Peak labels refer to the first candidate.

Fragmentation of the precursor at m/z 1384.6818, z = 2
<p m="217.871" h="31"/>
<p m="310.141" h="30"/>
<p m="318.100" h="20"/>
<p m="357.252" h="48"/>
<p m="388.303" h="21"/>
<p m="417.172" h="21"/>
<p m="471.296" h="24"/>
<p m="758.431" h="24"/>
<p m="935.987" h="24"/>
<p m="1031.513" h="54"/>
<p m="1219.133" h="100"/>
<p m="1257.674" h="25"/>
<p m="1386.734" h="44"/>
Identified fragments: 357.252 [y3] | 471.296 [y4] | 758.431 [y6] | 1031.513 [y9] | 1386.734 [y12] | 1219.133 [y21²⁺] | 310.141 [internal DPP]
Shortlist:
1. ESDPPDTVQNWIELLSGETWNPLK	probable, 90%
Mods: none
Elemental formula: C124H186N30O42
Error: +5.4 ppm
From protein: Golgi phosphoprotein 3 (NEMVEDRAFT_v1g181456, A7RSE7)
Protein positions: 128-151
Neutral mass: 2767.349 Da
Residues whose order the peaks leave open: E1-D3, P4-I12, E13-L15, S16-E18, T19-W20, P22-K24

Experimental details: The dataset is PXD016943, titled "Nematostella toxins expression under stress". The sample analysed here came from Nematostella vectensis. The protein sample was treated with trypsin for digestion. Mass spectrometer: Q Exactive. Fragmentation method: HCD.